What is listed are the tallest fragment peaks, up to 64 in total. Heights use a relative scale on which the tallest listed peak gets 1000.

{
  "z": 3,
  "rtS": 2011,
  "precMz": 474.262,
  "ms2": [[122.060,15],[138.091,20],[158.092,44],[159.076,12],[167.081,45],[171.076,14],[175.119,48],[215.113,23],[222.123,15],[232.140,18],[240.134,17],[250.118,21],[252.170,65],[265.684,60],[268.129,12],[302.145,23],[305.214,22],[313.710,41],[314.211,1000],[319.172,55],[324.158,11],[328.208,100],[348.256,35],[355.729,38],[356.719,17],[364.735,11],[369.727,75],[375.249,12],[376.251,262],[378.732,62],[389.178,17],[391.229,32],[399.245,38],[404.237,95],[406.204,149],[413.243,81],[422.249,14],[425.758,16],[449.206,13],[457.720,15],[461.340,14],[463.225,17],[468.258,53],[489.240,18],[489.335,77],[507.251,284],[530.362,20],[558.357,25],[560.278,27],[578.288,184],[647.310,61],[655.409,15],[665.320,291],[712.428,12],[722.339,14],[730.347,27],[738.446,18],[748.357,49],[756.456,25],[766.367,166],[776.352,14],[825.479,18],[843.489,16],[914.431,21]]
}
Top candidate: [+304.2071]-AIS[-18.0106]PTSATSSGR (80%); alternatively [+304.2071]-AISPT[-18.0106]SATSSGR (5%)
Too few site-determining ions to place the modification firmly.
Source protein: Unconventional myosin-Va (MYO5A, Q9Y4I1)
Location: 598-609
Fragment annotation, taking the likeliest candidate: 665.32 is y7 | 507.25 is y5 | 376.25 is b1 | 578.29 is y6 | 766.37 is y8 | 406.20 is y4 | 489.34 is b2 | 647.31 is y7-H2O | 319.17 is y3 | 468.26 is precursor-H2O+++ | 748.36 is y8-H2O | 175.12 is y1 | 167.08 is S[-18.0106]P internal | 158.09 is y1-NH3 | 348.26 is a1 | 560.28 is y6-H2O | 756.46 is b5 | 558.36 is b3 | 302.15 is y3-NH3 | 215.11 is y2-NH3 | 305.21 is cleaved tag | 914.43 is y10-H2O | 250.12 is S[-18.0106]PT-H2O internal | 530.36 is a3 | 489.24 is y5-H2O | 825.48 is b6-H2O | 738.45 is b5-H2O | 232.14 is y2 | 389.18 is y4-NH3 | 843.49 is b6 | 457.72 is y10-H2O++ | 655.41 is b4 | 461.34 is a2 | 268.13 is S[-18.0106]PT internal | 159.08 is SA internal | 324.16 is y7-H2O++

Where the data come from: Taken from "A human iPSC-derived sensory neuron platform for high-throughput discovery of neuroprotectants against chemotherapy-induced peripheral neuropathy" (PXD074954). Sample from Homo sapiens. Recorded for this sample: run type: fraction series; extract: Fe-NTA phosphopeptide enrichment; fraction: 23. Proteolysis was carried out with trypsin. Spectra were acquired by HCD fragmentation; the instrument was Orbitrap Ascend.